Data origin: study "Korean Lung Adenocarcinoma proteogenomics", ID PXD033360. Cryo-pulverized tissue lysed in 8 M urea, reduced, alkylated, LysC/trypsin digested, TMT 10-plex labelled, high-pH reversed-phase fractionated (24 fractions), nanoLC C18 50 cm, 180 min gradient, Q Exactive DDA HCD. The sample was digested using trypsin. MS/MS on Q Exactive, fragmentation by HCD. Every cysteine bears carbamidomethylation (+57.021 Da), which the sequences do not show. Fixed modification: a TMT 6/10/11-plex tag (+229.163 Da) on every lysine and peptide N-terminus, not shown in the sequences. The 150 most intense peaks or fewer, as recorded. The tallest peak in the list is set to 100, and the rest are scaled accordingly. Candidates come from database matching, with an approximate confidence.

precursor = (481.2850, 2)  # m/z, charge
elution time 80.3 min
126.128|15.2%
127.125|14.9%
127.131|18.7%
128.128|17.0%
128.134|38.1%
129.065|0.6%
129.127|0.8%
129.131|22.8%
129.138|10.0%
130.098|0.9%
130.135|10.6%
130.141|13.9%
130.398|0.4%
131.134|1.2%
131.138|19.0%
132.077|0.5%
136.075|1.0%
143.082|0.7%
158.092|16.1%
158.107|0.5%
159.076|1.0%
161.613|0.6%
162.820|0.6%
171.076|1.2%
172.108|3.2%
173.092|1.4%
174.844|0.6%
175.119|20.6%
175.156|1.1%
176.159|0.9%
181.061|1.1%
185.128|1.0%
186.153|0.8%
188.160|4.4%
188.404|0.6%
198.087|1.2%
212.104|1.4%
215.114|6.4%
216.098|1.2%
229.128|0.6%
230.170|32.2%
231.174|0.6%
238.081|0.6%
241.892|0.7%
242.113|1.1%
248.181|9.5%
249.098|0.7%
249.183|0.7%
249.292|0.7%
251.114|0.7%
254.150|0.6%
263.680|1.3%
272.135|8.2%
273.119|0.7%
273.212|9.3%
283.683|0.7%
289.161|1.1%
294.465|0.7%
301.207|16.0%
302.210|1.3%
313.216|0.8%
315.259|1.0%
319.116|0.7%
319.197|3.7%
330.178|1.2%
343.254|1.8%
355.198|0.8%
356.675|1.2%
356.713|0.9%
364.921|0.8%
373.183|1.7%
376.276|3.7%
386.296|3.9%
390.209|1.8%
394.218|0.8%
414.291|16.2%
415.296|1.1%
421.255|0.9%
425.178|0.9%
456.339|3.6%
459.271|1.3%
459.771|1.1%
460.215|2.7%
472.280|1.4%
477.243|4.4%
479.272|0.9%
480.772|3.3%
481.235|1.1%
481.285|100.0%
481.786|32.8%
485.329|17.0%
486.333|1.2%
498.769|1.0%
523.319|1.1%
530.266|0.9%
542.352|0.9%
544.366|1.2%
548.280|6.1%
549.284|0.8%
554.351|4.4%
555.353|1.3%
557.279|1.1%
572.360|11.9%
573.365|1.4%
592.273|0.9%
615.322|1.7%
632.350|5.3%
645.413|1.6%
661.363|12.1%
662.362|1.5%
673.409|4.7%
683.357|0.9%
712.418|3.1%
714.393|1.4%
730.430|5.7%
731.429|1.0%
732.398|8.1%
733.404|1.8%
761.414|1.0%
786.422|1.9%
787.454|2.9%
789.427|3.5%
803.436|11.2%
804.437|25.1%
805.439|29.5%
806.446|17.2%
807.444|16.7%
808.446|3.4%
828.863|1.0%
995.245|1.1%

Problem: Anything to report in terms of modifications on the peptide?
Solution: No modifications to list.

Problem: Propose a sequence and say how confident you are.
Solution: ALASTGGR
Assignment confidence: 0.99

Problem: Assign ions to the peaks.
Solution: 481.285 prec^2+, 128.134 reporter ion, 481.786 prec^2+ 13C, 230.170 tag ion, 129.131 reporter ion, 175.119 y1, 131.138 reporter ion, 127.131 reporter ion, 485.329 b3, 128.128 reporter ion, 414.291 b2, 158.092 y1-NH3, 301.207 b1, 126.128 reporter ion, 127.125 reporter ion, 130.141 reporter ion, 661.363 y7, 572.360 b4, 130.135 reporter ion, 129.138 reporter ion, 273.212 a1, 272.135 y3-NH3, 215.114 y2-NH3, 548.280 y6, 730.430 b6, 673.409 b5, 554.351 b4-H2O, 477.243 y5, 386.296 a2, 712.418 b6-H2O, 787.454 b7, 460.215 y5-NH3, 390.209 y4, 373.183 y4-NH3, 645.413 a5, 662.362 y7 13C, 472.280 prec-H2O^2+, 573.365 b4 13C, 555.353 b4-H2O 13C, 302.210 b1 13C, 216.098 int. TGG, 486.333 b3 13C, 131.134 reporter ion, 544.366 a4, 198.087 int. TGG-H2O, 289.161 y3, 415.296 b2 13C, 185.128 int. LA, 731.429 b6 13C, 159.076 int. AS, 530.266 y6-H2O, 129.127 reporter ion, 549.284 y6 13C, 231.174 tag ion 13C